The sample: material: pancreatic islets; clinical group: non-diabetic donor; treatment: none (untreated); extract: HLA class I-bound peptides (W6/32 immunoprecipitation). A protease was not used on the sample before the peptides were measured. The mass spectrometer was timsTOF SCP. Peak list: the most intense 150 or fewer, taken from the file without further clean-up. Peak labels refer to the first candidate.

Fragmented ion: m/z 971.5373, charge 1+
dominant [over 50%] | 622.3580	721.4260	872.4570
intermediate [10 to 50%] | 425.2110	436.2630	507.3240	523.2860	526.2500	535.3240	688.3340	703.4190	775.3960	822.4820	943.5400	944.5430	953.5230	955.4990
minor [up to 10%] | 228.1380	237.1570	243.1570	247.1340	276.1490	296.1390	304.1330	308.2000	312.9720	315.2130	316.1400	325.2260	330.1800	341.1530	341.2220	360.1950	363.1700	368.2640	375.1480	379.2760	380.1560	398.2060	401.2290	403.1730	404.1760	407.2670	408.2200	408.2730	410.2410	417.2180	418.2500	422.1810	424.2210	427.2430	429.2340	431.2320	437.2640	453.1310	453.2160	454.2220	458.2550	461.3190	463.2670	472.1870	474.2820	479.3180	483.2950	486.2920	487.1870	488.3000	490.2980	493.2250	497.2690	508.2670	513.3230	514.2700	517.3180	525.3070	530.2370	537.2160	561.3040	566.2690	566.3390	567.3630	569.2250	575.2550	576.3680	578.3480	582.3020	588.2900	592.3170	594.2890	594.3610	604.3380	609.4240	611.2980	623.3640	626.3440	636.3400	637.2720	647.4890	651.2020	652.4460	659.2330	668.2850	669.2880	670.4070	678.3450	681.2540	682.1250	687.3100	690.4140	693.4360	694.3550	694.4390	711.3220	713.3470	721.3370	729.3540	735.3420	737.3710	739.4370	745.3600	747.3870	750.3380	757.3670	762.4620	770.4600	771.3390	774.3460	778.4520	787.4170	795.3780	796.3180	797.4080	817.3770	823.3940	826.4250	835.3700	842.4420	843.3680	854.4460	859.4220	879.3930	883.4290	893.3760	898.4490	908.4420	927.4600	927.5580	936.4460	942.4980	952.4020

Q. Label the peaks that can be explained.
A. 678.35 (y6), 775.40 (y7), 872.46 (y8), 407.27 (b4), 535.32 (b5), 622.36 (b6), 721.43 (b7), 822.48 (b8), 854.45 (y8-H2O), 517.32 (b5-H2O), 703.42 (b7-H2O), 379.28 (a4), 507.32 (a5), 594.36 (a6), 693.44 (a7), 953.52 (precursor-H2O), 308.20 (internal-PPL), 436.26 (internal-PPLQ), 523.29 (internal-PPLQS), 525.31 (internal-PLQSV), 626.34 (internal-PLQSVT), 408.27 (b4 M+1), 437.26 (internal-PPLQ M+1), 623.36 (b6 M+1), 694.44 (a7 M+1)

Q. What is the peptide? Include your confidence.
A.
#1 VPPLQSVTM | 0.99

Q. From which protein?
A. Arf-GAP domain and FG repeat-containing protein 2 (AGFG2, O95081), residues 341 to 349.